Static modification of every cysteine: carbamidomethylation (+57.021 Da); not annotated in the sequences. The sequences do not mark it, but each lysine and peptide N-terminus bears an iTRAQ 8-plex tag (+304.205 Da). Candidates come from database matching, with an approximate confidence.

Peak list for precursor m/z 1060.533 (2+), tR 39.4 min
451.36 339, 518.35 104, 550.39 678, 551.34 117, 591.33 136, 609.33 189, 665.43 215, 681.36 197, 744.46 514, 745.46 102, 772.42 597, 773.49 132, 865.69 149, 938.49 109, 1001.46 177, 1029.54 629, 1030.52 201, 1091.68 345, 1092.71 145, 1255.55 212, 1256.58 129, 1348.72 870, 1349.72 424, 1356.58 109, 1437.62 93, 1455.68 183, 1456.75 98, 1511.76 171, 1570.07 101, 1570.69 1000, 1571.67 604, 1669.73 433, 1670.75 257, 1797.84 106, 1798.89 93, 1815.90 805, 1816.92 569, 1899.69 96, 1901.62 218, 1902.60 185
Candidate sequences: {"GSCYPCPETVDVK": 0.99}
Mods: only the fixed ones | Chemical formula: C77[13C]14H146N22[15N]2O29S2 | Calculated mass: 2119.0539 Da | Backbone bonds with an ion: 8 of 12 | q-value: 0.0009 | Order taken from the database: G1-C3, P5-C6, P7-E8
Peaks accounted for:
451.36  y1
550.39  y2
551.34  y2 13C
591.33  b3-H2O
609.33  b3
665.43  y3
744.46  a4
772.42  b4
773.49  b4 13C
865.69  y5
1001.46  a6
1029.54  b6
1030.52  b6 13C
1091.68  y7
1092.71  y7 13C
1255.55  b8
1256.58  b8 13C
1348.72  y9
1349.72  y9 13C
1356.58  b9
1437.62  b10-H2O
1455.68  b10
1456.75  b10 13C
1511.76  y10
1570.69  b11
1571.67  b11 13C
1669.73  b12
1670.75  b12 13C

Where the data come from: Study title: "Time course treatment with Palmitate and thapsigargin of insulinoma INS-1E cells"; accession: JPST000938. Derived from Rattus rattus. Conditions of this sample: material: INS-1E insulinoma cells; strain: INS-1E. Protease used: trypsin. Instrument and fragmentation method: LTQ Orbitrap Velos, CID. Expect fragment mass errors of up to 0.5 m/z.